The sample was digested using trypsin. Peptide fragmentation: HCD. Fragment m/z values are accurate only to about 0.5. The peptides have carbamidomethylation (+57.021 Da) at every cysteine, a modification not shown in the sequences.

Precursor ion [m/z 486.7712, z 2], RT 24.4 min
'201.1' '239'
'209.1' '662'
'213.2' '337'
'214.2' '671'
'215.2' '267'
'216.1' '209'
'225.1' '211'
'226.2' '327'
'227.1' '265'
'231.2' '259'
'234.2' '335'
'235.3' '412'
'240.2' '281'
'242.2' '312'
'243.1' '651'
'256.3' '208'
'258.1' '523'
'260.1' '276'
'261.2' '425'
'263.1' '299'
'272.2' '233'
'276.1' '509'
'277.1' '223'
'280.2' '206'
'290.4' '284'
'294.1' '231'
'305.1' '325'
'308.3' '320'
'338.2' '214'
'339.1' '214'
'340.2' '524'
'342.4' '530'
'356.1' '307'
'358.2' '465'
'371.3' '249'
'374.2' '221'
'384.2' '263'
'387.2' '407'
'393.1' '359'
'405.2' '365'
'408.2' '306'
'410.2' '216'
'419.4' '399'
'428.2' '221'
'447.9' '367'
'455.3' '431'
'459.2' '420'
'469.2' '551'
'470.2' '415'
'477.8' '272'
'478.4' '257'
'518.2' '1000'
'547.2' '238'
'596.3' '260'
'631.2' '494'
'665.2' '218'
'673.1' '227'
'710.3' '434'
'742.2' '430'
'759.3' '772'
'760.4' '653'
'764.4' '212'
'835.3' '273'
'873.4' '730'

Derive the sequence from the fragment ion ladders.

Neutral mass 971.528 Da (precursor m/z 486.7712, 2+).

The y-ion series, read from the C-terminus, with a start of 19.018 (water plus a proton):
y2 276.1: +257.1 = maybe A + W, or C(+57.02) + P, or E + K/Q, or R + T; order not shown
y3 405.2: +129.1 = E
y4 518.2: +113.0 = L/I
y5 631.2: +113.0 = L/I
y6 759.3: +128.1 = K/Q
y7 873.4: +114.1 = N
From the final y ion to the full peptide (MH+): 99.1 = V

Start at 1.007 (a proton) and follow the b series from the N-terminus:
b2 214.2: +213.2 = maybe G + R, or N + V; order not shown
b4 455.3: +241.1 = maybe K/Q + L/I; order not shown

From these steps alone: VN(K/Q)LLE<gap 257.1>. Read L as L or I.

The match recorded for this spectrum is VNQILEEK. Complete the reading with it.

The gap of 257.1 is EK, calculated 257.138.
Calculated mass 971.529 Da; observed 971.528 Da.

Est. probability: 99%
Annotated peaks:
276.1 → y(2)
405.2 → y(3)
518.2 → y(4)
631.2 → y(5)
759.3 → y(6)
873.4 → y(7)
214.2 → b(2)
455.3 → b(4)
477.8 → prec-H2O(2+)